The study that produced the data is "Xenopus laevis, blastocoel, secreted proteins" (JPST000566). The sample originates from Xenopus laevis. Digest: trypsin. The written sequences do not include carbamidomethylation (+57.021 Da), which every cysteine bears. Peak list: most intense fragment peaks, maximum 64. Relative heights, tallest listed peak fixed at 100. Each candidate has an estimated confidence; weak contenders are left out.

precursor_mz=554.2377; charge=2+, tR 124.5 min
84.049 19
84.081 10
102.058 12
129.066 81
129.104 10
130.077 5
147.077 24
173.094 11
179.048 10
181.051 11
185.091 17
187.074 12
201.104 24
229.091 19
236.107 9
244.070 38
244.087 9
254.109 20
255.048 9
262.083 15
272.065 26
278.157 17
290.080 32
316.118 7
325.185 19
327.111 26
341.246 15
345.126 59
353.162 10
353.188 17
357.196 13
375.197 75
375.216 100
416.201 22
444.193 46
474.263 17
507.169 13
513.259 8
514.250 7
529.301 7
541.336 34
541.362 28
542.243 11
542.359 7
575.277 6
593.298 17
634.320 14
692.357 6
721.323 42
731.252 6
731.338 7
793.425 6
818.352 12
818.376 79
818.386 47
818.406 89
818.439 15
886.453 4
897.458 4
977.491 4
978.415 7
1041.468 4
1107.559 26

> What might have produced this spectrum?
#1 ECPSCVPMK (confidence 0.99)

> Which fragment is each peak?
375.216 y3+ | 345.126 internal-CPS | 818.386 y7+ | 444.193 internal-PSCV | 721.323 y6+ | 290.080 b2+ | 272.065 b2-H2O+ | 327.111 internal-CPS-H2O | 474.263 y4+ | 278.157 y2+ | 262.083 a2+ | 634.320 y5+ | 357.196 y3-H2O+ | 102.058 a1+ | 129.104 y1-H2O+ | 84.081 imm. K-NH3 | 978.415 y8+

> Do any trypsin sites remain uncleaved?
No, none.

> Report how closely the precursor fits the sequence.
Error +4.5 ppm vs. calculated m/z 554.2352.

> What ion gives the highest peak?
Assignment for m/z 375.216: y3+, i.e. the last 3 residues (PMK), charge 1+.